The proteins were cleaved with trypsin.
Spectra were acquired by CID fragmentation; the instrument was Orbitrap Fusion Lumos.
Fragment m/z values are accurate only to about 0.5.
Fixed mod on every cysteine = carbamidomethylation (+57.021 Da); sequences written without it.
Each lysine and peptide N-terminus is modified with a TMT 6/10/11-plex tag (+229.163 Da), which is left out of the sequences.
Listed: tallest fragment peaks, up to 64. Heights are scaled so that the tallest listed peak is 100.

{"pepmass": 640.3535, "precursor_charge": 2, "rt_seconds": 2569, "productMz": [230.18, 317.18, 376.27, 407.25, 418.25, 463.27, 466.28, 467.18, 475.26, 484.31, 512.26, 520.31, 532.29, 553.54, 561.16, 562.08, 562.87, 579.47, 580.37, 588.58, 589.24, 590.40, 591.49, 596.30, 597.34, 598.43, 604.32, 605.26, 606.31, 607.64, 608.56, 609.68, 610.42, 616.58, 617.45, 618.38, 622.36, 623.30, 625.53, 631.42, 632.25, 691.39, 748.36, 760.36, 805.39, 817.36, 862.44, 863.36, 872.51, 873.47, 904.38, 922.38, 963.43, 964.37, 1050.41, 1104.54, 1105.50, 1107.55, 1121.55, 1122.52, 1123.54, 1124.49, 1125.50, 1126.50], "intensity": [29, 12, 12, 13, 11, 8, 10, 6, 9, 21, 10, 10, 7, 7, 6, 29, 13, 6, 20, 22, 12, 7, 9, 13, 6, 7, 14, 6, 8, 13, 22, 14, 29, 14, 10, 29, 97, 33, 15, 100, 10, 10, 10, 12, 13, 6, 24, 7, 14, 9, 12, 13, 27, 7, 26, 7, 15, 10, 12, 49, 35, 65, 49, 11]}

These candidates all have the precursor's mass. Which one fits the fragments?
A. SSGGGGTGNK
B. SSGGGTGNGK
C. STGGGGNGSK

Answer: C

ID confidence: 0.99
Interpreted peaks: 317.18 -> b1, 376.27 -> y1, 418.25 -> b2, 463.27 -> y2, 475.26 -> b3, 520.31 -> y3, 532.29 -> b4, 589.24 -> b5, 631.42 -> p-H2O(2+), 691.39 -> y5, 748.36 -> y6, 760.36 -> b7, 805.39 -> y7, 817.36 -> b8, 862.44 -> y8, 863.36 -> y8+i, 904.38 -> b9, 963.43 -> y9, 964.37 -> y9+i